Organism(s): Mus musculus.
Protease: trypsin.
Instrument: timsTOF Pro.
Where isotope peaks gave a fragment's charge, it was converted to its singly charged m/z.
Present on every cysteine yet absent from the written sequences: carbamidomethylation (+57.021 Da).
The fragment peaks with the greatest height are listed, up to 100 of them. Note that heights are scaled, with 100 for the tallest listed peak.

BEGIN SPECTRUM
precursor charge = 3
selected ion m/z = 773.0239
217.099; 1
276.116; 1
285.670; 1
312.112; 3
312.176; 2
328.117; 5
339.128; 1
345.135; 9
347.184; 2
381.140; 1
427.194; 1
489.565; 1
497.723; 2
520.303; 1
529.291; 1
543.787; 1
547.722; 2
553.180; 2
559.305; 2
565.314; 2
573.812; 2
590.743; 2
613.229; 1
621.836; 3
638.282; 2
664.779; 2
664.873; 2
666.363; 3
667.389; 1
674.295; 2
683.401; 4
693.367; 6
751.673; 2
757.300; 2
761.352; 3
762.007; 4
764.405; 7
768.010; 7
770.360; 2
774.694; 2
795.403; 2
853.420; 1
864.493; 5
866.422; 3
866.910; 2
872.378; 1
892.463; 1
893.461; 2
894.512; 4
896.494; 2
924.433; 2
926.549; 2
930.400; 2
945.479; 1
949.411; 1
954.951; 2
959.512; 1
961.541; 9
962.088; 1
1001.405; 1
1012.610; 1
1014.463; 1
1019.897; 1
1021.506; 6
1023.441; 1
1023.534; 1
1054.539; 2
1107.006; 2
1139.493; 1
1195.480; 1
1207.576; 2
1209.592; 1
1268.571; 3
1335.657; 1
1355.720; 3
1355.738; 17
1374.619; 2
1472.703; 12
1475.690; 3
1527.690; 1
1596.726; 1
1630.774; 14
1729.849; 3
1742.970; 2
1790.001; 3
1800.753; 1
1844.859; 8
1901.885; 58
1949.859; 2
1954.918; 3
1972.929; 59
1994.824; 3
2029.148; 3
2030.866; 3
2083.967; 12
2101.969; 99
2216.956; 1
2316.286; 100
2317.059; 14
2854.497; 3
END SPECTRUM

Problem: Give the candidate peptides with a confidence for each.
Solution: SQEAGDVSAHQWEQAQNYLR
ID confidence: firm, 99%
Other contenders: n/a

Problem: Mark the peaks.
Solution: {"328.117": "b3-NH3", "345.135": "b3", "347.184": "y5(2+)", "565.314": "y4", "693.367": "y5", "757.300": "b8-NH3", "764.405": "y6", "892.463": "y7", "1021.506": "y8", "1107.006": "y19-NH3(2+)", "1207.576": "y9", "1335.657": "y10", "1472.703": "y11", "1630.774": "y13", "1729.849": "y14", "1844.859": "y15", "1901.885": "y16", "1954.918": "y17-H2O", "1972.929": "y17", "2083.967": "y18-H2O", "2101.969": "y18", "2317.059": "precursor"}

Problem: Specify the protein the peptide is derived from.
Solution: Matrilysin (Mmp7, Q10738), residues 21 to 40.